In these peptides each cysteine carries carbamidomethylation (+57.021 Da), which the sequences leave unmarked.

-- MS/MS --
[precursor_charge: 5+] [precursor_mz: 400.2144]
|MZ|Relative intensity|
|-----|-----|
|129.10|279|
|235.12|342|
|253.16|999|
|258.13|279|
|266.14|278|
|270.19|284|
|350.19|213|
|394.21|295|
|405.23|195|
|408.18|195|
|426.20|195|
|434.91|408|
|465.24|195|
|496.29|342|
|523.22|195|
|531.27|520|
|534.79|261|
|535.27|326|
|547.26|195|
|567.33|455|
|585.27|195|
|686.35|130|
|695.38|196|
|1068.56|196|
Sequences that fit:
#1 LRPEAQPHPSAGPKPAESK 90%
PTMs: none
Calculated monoisotopic mass: 1996.0490 Da
Share of listed intensity explained: 57%
Backbone bonds with an ion: 6 of 18
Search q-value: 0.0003
Order not fixed by the main ion series: L1-R2, P3-E4, P7-H8, P9-K14, P15-K19
Annotation: 253.16 is b2-NH3; 266.14 is y5 2+; 270.19 is b2; 426.20 is internal PEAQ; 465.24 is b8 2+; 496.29 is b4; 531.27 is y5; 534.79 is y11 2+; 547.26 is internal PHPSAG; 567.33 is b5; 695.38 is b6; 1068.56 is y11

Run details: Organism: Homo sapiens. The sample: strain: induced pluripotent stem cell line 606A1, passage 46; material: cell lysate. Protein digestion was performed with trypsin. Measurements were performed with TripleTOF 5600 as the instrument.